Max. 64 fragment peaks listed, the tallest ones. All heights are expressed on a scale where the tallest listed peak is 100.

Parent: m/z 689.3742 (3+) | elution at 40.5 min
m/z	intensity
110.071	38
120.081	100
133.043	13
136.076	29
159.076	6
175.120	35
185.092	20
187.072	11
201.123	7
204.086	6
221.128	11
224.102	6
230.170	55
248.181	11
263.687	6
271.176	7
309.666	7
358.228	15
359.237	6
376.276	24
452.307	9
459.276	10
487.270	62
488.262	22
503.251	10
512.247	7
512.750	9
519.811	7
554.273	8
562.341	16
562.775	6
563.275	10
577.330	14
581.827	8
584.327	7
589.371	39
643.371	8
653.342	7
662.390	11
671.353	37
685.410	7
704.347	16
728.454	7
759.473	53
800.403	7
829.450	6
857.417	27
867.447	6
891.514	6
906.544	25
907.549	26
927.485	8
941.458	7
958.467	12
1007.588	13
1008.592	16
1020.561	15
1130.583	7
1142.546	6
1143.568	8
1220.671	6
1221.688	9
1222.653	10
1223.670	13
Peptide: [TMT6plex]-QEPSQ[Deamidated]GTTTFAVTSILR
Posterior probability: 0.90
Other candidates: n/a
Modifications: a TMT 6/10/11-plex tag on the N-terminus and deamidation on Q5
Formula: C87[13C]4H149N22[15N]O31
Intensity explained: 59%
Backbone bonds with an ion: 12 of 16
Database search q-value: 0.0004
Source protein: Immunoglobulin heavy constant alpha 1 (IGHA1, P01876)
Measured neutral mass: 2065.101 Da
Assigned peaks: 120.081: Imm-F | 487.270: b2 | 230.170: tag ion | 759.473: y7 | 589.371: y5 | 671.353: b4 | 175.120: y1 | 857.417: b6 | 907.549: y8 iso1 | 906.544: y8 | 185.092: internal PS | 1008.592: y9 iso1 | 358.228: b1 | 1007.588: y9 | 958.467: b7 | 187.072: internal Q[Deamidated]G | 459.276: a2 | 941.458: b7-NH3 | 800.403: b5 | 271.176: y2-NH3 | 653.342: b4-H2O | 201.123: internal VT | 584.327: b3 | 1142.546: b9-H2O | 159.076: internal GT

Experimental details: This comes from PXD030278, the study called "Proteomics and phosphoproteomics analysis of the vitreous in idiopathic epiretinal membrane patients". Material from Homo sapiens was analysed. Conditions of this sample: material: vitreous humor. Proteins were subjected to digestion with trypsin. MS2 spectra: HCD, acquired on Orbitrap Exploris 480.